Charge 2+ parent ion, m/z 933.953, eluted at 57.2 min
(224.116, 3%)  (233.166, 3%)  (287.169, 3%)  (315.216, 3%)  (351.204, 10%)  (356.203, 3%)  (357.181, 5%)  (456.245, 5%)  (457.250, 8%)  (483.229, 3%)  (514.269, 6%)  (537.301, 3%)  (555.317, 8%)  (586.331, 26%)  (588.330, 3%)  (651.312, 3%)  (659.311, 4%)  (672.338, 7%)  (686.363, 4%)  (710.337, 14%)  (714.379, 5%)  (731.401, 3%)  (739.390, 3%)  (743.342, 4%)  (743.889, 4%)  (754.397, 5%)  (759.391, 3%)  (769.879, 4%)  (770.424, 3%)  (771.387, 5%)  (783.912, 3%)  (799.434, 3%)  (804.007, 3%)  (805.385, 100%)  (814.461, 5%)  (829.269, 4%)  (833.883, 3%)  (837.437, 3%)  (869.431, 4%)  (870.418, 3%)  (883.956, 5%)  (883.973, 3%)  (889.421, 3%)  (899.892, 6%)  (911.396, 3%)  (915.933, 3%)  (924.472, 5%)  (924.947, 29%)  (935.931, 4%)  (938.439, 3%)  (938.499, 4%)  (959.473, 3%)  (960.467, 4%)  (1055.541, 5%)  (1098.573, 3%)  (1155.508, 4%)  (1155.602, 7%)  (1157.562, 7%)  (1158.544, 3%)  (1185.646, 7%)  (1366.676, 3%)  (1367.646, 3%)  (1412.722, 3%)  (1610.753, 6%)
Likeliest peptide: EKPPEEPTTWTGYFGK, 0.90
Molecular formula: C87H123N19O27
Calculated monoisotopic mass: 1865.8836 Da
Matched intensity: 43%
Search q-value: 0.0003
Protein match: WD repeat domain phosphoinositide-interacting protein 2 (WIPI2, Q9Y4P8)
Position in protein: 282-297
Protein's organism: Homo sapiens
Observed mass: 1865.891 Da
Assignments: 351.204 [y3]; 514.269 [y4]; 672.338 [y6]; 710.337 [b6]; 805.385 [y14^2]; 869.431 [y15^2]; 924.947 [p-H2O^2]; 959.473 [y8]; 1157.562 [y10]

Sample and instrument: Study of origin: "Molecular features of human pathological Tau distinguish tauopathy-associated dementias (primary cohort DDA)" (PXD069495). Sample: Homo sapiens. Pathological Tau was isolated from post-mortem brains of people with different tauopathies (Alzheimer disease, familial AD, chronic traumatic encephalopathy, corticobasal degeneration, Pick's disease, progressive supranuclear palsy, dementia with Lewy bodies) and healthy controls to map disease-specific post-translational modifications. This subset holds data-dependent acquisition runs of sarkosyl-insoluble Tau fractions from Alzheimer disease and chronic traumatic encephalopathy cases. Sample details: material: cerebral cortex; clinical group: Alzheimer disease; extract: sarkosyl-insoluble fraction. Proteins were subjected to digestion with trypsin. Acquired on timsTOF Pro.